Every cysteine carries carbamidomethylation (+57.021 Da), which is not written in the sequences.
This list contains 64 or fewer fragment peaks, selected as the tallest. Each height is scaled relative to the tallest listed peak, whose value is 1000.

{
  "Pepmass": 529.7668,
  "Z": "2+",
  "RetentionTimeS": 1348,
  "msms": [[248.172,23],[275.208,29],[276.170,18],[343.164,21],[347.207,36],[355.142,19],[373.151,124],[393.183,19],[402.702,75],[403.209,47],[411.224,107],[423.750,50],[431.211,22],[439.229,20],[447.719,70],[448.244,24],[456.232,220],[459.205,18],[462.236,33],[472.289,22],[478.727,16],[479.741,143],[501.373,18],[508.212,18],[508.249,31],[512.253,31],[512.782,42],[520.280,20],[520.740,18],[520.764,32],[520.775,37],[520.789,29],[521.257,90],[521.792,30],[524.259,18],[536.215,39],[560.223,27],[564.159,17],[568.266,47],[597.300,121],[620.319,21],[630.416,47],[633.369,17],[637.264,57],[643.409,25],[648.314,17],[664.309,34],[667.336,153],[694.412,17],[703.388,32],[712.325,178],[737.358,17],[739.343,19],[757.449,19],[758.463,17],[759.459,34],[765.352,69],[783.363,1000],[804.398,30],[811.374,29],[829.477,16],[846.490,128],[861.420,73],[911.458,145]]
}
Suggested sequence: FKADWYTK (confidence 0.99)
Modified residues: none | Theoretical neutral mass: 1057.5233 Da | Error: -4.0 ppm | Cleavages seen: 6 of 7 | Neutral mass: 1057.519 Da | Stretches of unproven order: T7-K8
Annotated peaks:
- 411.224: y3
- 597.300: y4
- 712.325: y5
- 783.363: y6
- 911.458: y7
- 456.232: y7 2+
- 276.170: b2
- 347.207: b3
- 462.236: b4
- 648.314: b5
- 811.374: b6
- 765.352: y6-H2O
- 248.172: a2
- 620.319: a5
- 520.764: precursor-H2O 2+
- 521.257: precursor-NH3 2+
- 373.151: internal-ADW
- 536.215: internal-ADWY

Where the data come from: Taxonomy: Flavobacterium sp. F52. Proteolytic enzyme: trypsin. Mass spectrometer used: Orbitrap Fusion.